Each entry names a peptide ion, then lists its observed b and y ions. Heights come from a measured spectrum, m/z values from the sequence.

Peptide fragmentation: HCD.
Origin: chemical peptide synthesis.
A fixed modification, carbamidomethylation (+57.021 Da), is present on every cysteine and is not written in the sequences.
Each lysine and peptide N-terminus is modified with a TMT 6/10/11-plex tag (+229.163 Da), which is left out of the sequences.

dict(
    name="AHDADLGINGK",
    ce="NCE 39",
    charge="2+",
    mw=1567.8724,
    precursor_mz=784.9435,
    data=[(301.207, 52, "b(1)"), (376.276, 21, "y(1)"), (433.297, 37, "y(2)"), (438.266, 25, "b(2)"), (547.340, 53, "y(3)"), (553.293, 100, "b(3)"), (624.330, 18, "b(4)"), (660.424, 13, "y(4)"), (717.446, 58, "y(5)"), (739.357, 97, "b(5)"), (830.530, 57, "y(6)"), (852.441, 19, "b(6)"), (909.463, 29, "b(7)"), (945.557, 14, "y(7)"), (1016.594, 34, "y(8)"), (1022.547, 14, "b(8)"), (1131.621, 17, "y(9)"), (1136.590, 10, "b(9)"), (1193.611, 8, "b(10)"), (1268.680, 17, "y(10)")]
)

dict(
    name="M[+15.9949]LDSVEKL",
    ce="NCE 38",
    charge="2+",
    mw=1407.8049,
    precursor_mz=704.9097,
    data=[(377.206, 34, "b(1)"), (489.360, 64, "y(2)"), (490.290, 8, "b(2)"), (605.317, 23, "b(3)"), (618.402, 40, "y(3)"), (639.362, 9, "b(7)++"), (692.349, 6, "b(4)"), (717.471, 24, "y(4)"), (791.417, 5, "b(5)"), (804.503, 100, "y(5)"), (919.530, 36, "y(6)"), (1032.614, 33, "y(7)")]
)

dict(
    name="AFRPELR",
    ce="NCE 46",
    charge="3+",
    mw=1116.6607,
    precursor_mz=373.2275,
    data=[(175.119, 100, "y(1)"), (257.653, 4, "y(4)++"), (288.203, 48, "y(2)"), (301.207, 78, "b(1)"), (302.692, 9, "b(3)++"), (335.703, 2, "y(5)++"), (409.238, 3, "y(6)++"), (415.740, 2, "b(5)++"), (417.246, 20, "y(3)"), (448.276, 17, "b(2)"), (514.298, 47, "y(4)")]
)

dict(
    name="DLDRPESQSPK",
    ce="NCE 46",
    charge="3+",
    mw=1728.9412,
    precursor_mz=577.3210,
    data=[(237.168, 14, "y(2)++"), (345.197, 66, "b(1)"), (365.208, 12, "b(4)++"), (376.276, 55, "y(1)"), (413.735, 2, "b(5)++"), (458.281, 32, "b(2)"), (473.328, 100, "y(2)"), (478.256, 10, "b(6)++"), (521.772, 5, "b(7)++"), (560.361, 28, "y(3)"), (573.308, 86, "b(3)"), (579.327, 13, "y(8)++"), (585.801, 7, "b(8)++"), (629.317, 4, "b(9)++"), (636.841, 1, "y(9)++"), (688.419, 8, "y(4)"), (693.383, 13, "y(10)++"), (729.409, 5, "b(4)"), (775.451, 12, "y(5)"), (904.494, 4, "y(6)"), (955.505, 3, "b(6)"), (1001.547, 15, "y(7)"), (1042.537, 3, "b(7)"), (1170.595, 2, "b(8)"), (1257.627, 2, "b(9)")]
)

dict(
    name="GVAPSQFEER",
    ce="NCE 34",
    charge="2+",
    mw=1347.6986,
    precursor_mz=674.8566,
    data=[(175.119, 79, "y(1)"), (287.192, 31, "b(1)"), (304.162, 100, "y(2)"), (386.260, 56, "b(2)"), (433.204, 3, "y(3)"), (446.712, 1, "y(7)++"), (457.297, 77, "b(3)"), (554.350, 2, "b(4)"), (580.273, 4, "y(4)"), (641.382, 10, "b(5)"), (708.331, 2, "y(5)"), (769.441, 22, "b(6)"), (795.363, 2, "y(6)"), (892.416, 20, "y(7)"), (916.509, 8, "b(7)"), (963.453, 14, "y(8)"), (1045.552, 17, "b(8)"), (1062.521, 4, "y(9)"), (1174.594, 7, "b(9)")]
)